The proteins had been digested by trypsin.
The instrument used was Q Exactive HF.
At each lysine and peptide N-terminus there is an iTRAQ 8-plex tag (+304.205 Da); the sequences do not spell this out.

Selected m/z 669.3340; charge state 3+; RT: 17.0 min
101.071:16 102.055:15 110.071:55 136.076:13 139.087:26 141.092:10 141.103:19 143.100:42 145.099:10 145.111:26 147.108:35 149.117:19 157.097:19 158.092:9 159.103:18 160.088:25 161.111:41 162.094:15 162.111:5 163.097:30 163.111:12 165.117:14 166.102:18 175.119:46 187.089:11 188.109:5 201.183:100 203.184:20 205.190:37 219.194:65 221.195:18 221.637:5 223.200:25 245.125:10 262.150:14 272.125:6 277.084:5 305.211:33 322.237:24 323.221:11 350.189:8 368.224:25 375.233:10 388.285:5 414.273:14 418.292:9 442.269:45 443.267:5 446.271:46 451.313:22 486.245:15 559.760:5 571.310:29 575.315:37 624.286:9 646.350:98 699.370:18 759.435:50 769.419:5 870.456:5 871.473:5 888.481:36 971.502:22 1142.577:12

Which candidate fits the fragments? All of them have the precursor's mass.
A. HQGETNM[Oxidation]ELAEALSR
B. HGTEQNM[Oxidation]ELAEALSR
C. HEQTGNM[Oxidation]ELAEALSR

Best fit: C

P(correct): 99%
Peak labels: 101.071 imm. Q, 102.055 imm. E, 110.071 imm. H, 158.092 y1-NH3, 175.119 y1, 221.637 b1^2, 245.125 y2-NH3, 262.150 y2, 272.125 AEA internal, 277.084 M[Oxidation]E internal, 305.211 cleaved tag, 350.189 b3^2, 375.233 y3, 414.273 a1, 442.269 b1, 446.271 y4, 486.245 b6^2, 559.760 b7^2, 571.310 b2, 575.315 y5, 624.286 b8^2, 646.350 y6, 699.370 b3, 759.435 y7, 870.456 y8-H2O, 888.481 y8, 1142.577 y11-CH4SO